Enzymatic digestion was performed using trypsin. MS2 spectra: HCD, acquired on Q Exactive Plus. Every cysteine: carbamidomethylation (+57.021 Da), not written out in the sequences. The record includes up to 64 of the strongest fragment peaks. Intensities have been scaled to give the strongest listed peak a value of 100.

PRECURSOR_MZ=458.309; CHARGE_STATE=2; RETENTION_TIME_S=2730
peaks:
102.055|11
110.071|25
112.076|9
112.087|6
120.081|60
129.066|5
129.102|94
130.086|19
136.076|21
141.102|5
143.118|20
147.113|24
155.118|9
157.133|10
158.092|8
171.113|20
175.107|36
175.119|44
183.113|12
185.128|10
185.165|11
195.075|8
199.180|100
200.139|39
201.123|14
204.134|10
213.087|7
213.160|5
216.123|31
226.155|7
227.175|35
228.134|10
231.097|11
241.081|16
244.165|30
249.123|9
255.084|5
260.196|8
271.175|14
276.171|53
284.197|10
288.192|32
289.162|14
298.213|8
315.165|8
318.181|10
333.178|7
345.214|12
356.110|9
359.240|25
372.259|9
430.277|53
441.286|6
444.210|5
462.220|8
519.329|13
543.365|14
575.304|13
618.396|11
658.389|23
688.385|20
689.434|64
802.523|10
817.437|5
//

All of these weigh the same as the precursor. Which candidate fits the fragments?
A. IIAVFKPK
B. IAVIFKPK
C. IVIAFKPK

It is A, IIAVFKPK. The counts of b and y ions that match are 9 for A, 7 for B and 6 for C.

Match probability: 90%
Labelled peaks:
a2	199.180
y1-H2O	129.102
y6	689.434
immonium F	120.081
b2	227.175
y2	244.165
y1	147.113
y1-NH3	130.086
y4	519.329
y5	618.396
internal AVF	318.181
y7	802.523
internal IAV	284.197
y3	372.259
b3	298.213
y2-H2O	226.155
Looks chimeric with: EEDLAALR (2+, m/z 458.74): y1 175.119, y3 359.240, y4 430.277, y5 543.365, y6 658.389